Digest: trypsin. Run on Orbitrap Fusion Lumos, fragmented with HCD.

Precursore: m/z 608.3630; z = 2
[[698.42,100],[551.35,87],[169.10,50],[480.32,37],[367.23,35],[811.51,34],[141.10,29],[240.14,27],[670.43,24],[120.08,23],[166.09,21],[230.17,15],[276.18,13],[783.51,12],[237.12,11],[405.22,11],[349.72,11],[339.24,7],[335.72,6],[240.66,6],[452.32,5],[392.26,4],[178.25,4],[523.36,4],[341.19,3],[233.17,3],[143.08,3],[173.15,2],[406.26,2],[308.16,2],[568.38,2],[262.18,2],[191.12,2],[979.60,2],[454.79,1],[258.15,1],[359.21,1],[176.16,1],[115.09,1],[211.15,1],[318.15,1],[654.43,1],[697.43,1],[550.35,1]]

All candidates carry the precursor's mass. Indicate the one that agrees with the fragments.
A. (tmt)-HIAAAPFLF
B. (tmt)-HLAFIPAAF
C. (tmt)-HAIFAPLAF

Option B. Matched ions (b and y): 4 for A, 13 for B and 7 for C.

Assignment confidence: near certain
Peak assignments: 698.42 b4; 551.35 b3; 169.10 int PA; 480.32 b2; 367.23 b1; 811.51 b5; 141.10 int PA-CO; 240.14 int PAA; 670.43 a4; 120.08 F immonium; 166.09 y1; 230.17 tag ion; 783.51 a5; 237.12 y2; 405.22 y4; 349.72 b4^2; 339.24 a1; 452.32 a2; 523.36 a3; 143.08 int AA; 406.26 b5^2; 308.16 y3; 979.60 b7; 454.79 b6^2; 115.09 int AA-CO; 211.15 int IP